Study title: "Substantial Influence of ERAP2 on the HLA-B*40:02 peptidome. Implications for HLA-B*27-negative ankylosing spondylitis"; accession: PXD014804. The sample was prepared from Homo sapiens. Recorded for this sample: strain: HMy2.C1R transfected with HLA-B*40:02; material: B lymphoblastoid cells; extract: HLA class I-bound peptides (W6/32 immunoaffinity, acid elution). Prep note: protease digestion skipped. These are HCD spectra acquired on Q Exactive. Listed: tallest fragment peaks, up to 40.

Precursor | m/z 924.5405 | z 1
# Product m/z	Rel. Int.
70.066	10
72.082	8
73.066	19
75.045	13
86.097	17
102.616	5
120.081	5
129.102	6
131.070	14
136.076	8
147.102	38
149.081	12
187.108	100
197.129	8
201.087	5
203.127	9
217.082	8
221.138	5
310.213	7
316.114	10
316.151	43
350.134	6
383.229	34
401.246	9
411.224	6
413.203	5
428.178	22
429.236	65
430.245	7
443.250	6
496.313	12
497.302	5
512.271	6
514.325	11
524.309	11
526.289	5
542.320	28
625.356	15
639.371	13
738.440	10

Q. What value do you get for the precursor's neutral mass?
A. Taking the proton mass 1.00728 off the m/z and then multiplying by 1 gives 923.533 Da.

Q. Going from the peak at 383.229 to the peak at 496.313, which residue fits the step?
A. Here the gap is 113.084, a match for leucine or isoleucine (L/I) with its residue mass of 113.084.

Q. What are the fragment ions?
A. 187.108 = y2 +PA | 383.229 = y4 +PV | 496.313 = y5 +L | 217.082 = b2 +SE | 316.151 = b3 +V | 429.236 = b4 +I | 542.320 = b5 +L | 639.371 = b6 +P | 738.440 = b7 +V | 411.224 = b4-H2O | 524.309 = b5-H2O | 514.325 = a5 | 197.129 = internal PV | 310.213 = internal LPV | 70.066 = P immonium | 72.082 = V immonium | 86.097 = L/I immonium

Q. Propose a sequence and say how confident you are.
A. SEVILPVPA (0.98)